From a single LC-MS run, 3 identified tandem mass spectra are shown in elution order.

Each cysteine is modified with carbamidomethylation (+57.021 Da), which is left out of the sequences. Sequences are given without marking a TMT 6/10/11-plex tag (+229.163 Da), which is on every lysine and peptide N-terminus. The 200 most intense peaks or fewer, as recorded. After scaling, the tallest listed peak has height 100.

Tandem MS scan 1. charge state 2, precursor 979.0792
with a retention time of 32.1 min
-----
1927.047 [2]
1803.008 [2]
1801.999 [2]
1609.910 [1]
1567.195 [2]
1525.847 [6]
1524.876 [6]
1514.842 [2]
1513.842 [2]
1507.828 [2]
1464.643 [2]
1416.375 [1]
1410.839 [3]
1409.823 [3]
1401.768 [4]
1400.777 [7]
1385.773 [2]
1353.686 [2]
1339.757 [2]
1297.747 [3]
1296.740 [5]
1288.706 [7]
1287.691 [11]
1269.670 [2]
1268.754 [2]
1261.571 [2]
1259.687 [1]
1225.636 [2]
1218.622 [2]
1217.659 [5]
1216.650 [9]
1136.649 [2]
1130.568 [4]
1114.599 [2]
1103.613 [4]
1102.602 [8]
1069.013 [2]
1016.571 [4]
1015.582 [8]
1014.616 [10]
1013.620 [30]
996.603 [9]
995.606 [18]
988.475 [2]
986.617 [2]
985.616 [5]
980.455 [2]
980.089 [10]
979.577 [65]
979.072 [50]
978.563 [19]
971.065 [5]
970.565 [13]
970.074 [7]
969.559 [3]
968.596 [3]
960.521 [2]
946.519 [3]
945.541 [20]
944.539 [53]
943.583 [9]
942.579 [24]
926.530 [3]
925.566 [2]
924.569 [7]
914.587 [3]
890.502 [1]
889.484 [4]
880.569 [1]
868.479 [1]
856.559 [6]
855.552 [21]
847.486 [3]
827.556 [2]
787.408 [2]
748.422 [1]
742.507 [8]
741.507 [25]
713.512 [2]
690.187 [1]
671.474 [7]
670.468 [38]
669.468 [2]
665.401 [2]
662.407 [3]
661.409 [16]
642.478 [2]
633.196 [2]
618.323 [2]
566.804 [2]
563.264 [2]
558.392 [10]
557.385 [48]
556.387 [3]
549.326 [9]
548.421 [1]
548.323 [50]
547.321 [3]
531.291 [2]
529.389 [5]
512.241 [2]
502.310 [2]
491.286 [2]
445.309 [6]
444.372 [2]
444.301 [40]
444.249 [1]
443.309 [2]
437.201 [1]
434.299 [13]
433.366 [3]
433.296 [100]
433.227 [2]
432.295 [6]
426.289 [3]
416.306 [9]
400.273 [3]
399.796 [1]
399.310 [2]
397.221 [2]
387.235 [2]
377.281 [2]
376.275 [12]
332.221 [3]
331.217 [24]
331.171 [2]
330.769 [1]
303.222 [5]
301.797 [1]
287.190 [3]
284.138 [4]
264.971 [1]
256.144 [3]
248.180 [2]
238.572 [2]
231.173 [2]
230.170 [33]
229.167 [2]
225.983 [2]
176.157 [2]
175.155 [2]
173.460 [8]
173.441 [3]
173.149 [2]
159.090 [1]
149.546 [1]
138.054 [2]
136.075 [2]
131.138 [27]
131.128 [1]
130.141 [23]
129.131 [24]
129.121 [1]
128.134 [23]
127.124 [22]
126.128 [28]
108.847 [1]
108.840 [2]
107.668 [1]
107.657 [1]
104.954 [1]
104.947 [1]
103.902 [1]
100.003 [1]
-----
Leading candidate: TIILANSAPWIN[Deamidated]GK [very high, 99%]
Annotated peaks:
mz,ion
376.28,y1
433.30,y2
548.32,y3
661.41,y4
847.49,y5
944.54,y6
1015.58,y7
1102.60,y8
1216.65,y9
1287.69,y10
1400.78,y11
1513.84,y12
331.22,b1
444.30,b2
557.39,b3
670.47,b4
741.51,b5
855.55,b6
942.58,b7
1013.62,b8
1296.74,b10
1409.82,b11
1524.88,b12
531.29,y3-NH3
1269.67,y10-H2O
748.42,y12-H2O(2+)
1609.91,y13-NH3
426.29,b2-H2O
924.57,b7-H2O
995.61,b8-H2O
1507.83,b12-NH3
303.22,a1
416.31,a2
529.39,a3
642.48,a4
713.51,a5
827.56,a6
914.59,a7
985.62,a8
1268.75,a10
970.07,precursor-H2O(2+)
970.57,precursor-NH3(2+)
979.07,precursor(2+)
256.14,int PW-CO
284.14,int PW
397.22,int PWI
159.09,Imm-W
230.17,intact tag
126.13,reporter
127.12,reporter
128.13,reporter
129.13,reporter
130.14,reporter
131.14,reporter
231.17,intact tag+i
332.22,b1+i
377.28,y1+i
434.30,y2+i
445.31,b2+i
549.33,y3+i
558.39,b3+i
662.41,y4+i
671.47,b4+i
742.51,b5+i
856.56,b6+i
925.57,b7-H2O+i
943.58,b7+i
945.54,y6+i
971.07,precursor-NH3(2+)+i
979.58,precursor(2+)+i
986.62,a8+i
996.60,b8-H2O+i
1014.62,b8+i
1103.61,y8+i
1217.66,y9+i
1297.75,b10+i
1410.84,b11+i
1514.84,y12+i

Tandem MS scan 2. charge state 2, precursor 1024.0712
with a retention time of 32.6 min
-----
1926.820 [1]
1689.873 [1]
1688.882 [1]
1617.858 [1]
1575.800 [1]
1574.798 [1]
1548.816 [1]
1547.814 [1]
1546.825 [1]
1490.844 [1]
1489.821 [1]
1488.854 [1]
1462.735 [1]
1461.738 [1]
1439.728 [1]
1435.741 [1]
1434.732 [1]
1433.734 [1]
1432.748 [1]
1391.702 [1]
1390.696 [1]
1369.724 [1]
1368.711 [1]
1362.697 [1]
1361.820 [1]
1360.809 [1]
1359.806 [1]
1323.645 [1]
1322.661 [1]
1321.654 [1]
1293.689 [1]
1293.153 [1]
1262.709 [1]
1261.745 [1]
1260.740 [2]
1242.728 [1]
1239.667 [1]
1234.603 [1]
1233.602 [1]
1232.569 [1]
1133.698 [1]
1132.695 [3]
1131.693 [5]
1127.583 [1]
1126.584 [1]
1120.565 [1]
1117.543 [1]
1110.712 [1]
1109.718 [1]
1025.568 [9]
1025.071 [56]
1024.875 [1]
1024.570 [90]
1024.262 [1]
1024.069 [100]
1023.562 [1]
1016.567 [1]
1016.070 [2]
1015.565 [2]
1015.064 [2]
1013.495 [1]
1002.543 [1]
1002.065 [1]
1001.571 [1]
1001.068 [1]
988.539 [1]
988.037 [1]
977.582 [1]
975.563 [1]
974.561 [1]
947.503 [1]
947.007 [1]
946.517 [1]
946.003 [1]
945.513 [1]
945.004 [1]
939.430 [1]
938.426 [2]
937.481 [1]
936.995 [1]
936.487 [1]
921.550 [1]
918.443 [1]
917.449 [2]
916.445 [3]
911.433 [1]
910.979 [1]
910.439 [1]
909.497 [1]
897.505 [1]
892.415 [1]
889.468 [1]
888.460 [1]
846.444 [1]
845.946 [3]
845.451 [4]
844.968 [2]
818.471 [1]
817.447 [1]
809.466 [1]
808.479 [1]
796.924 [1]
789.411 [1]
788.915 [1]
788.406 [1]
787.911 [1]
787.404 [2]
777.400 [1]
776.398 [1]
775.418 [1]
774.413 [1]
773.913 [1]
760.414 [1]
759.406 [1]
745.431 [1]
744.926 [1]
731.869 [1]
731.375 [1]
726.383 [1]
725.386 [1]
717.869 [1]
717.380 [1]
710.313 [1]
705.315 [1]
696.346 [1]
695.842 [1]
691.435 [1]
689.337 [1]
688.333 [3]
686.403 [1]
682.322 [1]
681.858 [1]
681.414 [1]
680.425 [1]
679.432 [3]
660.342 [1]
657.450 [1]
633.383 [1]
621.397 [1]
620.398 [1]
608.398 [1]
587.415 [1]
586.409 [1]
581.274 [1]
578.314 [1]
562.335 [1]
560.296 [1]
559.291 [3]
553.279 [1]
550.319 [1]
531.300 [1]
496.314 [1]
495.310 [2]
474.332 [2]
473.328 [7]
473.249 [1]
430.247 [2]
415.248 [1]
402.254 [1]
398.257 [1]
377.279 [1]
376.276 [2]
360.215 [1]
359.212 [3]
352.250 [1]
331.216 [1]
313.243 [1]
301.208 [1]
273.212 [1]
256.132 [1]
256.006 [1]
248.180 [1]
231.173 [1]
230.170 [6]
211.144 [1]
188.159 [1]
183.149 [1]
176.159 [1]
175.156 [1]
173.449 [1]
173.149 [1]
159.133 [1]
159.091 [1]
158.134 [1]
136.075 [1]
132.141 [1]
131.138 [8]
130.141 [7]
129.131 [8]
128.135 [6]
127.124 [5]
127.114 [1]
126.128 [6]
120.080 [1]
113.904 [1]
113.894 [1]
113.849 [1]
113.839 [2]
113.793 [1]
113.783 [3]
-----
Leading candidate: EAEEVEPILEALPK and a sodium ion in place of a proton (+21.982 Da), position not fixed by the fragments [high, 90%]
Annotated peaks:
mz,ion
376.28,y1
473.33,y2
586.41,y3
657.45,y4
808.48,y5
921.55,y6
1131.69,y8
1260.74,y9
1359.81,y10
1488.85,y11
744.93,y11(2+)
844.97,y13(2+)
359.21,b1
430.25,b2
559.29,b3
688.33,b4
787.40,b5
916.45,b6
1013.50,b7
1126.58,b8
1239.67,b9
1390.70,b10
1461.74,b11
1574.80,b12
1242.73,y9-H2O
331.22,a1
402.25,a2
531.30,a3
660.34,a4
759.41,a5
1362.70,a10
1433.73,a11
1546.83,a12
1015.06,precursor-H2O(2+)
1024.07,precursor(2+)
183.15,int PI-CO
211.14,int PI
230.17,intact tag
126.13,reporter
127.12,reporter
128.14,reporter
129.13,reporter
130.14,reporter
131.14,reporter
132.14,reporter+i
231.17,intact tag+i
360.22,b1+i
377.28,y1+i
474.33,y2+i
560.30,b3+i
587.42,y3+i
689.34,b4+i
745.43,y11(2+)+i
760.41,a5+i
788.41,b5+i
789.41,b5+2i
917.45,b6+i
1015.57,precursor-H2O(2+)+i
1016.07,precursor-H2O(2+)+2i
1016.57,precursor-H2O(2+)+3i
1024.57,precursor(2+)+i
1025.07,precursor(2+)+2i
1025.57,precursor(2+)+3i
1127.58,b8+i
1132.70,y8+i
1133.70,y8+2i
1261.75,y9+i
1360.81,y10+i
1361.82,y10+2i
1391.70,b10+i
1434.73,a11+i
1435.74,a11+2i
1462.74,b11+i
1575.80,b12+i

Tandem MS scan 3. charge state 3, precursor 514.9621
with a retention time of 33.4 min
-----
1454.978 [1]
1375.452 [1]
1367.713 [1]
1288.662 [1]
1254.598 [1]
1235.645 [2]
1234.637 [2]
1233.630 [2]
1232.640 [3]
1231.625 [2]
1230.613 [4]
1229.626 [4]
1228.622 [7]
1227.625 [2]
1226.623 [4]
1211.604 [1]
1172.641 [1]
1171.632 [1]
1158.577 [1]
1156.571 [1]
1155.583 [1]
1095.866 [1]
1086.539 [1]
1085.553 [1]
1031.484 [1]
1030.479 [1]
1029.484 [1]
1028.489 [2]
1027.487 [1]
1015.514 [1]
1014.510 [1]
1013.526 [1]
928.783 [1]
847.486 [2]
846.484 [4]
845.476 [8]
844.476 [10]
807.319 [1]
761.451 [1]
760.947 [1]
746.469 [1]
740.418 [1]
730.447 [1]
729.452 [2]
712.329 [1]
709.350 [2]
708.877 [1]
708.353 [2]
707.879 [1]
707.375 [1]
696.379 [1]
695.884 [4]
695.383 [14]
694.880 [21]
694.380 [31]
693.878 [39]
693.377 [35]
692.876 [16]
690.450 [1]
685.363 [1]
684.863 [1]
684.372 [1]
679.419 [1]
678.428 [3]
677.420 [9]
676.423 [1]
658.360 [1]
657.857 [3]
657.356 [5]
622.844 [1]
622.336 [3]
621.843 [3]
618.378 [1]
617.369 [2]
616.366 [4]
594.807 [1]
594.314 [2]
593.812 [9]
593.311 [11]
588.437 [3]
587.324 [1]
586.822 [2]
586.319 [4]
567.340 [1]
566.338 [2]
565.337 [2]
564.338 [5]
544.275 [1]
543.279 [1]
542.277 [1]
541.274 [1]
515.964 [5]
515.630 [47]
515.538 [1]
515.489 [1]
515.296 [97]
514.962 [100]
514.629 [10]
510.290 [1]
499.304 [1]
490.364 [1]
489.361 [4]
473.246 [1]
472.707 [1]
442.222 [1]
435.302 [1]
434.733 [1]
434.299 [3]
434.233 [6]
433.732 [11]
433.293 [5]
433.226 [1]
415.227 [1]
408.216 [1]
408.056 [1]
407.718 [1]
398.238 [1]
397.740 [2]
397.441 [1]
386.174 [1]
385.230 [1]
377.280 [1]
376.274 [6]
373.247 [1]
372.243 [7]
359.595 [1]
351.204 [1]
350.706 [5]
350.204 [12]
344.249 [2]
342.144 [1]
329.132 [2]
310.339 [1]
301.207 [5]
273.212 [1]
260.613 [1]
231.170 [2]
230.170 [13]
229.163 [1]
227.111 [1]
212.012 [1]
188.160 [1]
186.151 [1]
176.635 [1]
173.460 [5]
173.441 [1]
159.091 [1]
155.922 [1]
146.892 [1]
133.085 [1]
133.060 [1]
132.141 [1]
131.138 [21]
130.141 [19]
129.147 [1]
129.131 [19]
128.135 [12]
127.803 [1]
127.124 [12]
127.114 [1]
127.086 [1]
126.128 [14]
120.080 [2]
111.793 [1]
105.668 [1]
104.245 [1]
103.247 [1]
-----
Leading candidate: AAPFLDIMGK with a sodium ion in place of a proton (+21.982 Da); the site is not settled [high, 90%]
Annotated peaks:
mz,ion
376.27,y1
433.29,y2
564.34,y3
677.42,y4
407.72,y5(2+)
1171.63,y8
586.32,y8(2+)
621.84,y9(2+)
301.21,b1
372.24,b2
616.37,b4
729.45,b5
273.21,a1
344.25,a2
514.96,precursor(3+)
120.08,Imm-F
230.17,intact tag
126.13,reporter
127.12,reporter
128.14,reporter
129.13,reporter
130.14,reporter
131.14,reporter
132.14,reporter+i
231.17,intact tag+i
373.25,b2+i
377.28,y1+i
434.30,y2+i
435.30,y2+2i
515.30,precursor(3+)+i
515.63,precursor(3+)+2i
515.96,precursor(3+)+3i
565.34,y3+i
586.82,y8(2+)+i
587.32,y8(2+)+2i
617.37,b4+i
678.43,y4+i
1172.64,y8+i

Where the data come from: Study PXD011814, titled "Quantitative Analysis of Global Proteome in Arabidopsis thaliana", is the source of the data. The sample originates from Arabidopsis thaliana. The sample: material: seedling. The peptides come from proteins digested with trypsin. Recorded with HCD fragmentation (instrument: Q Exactive).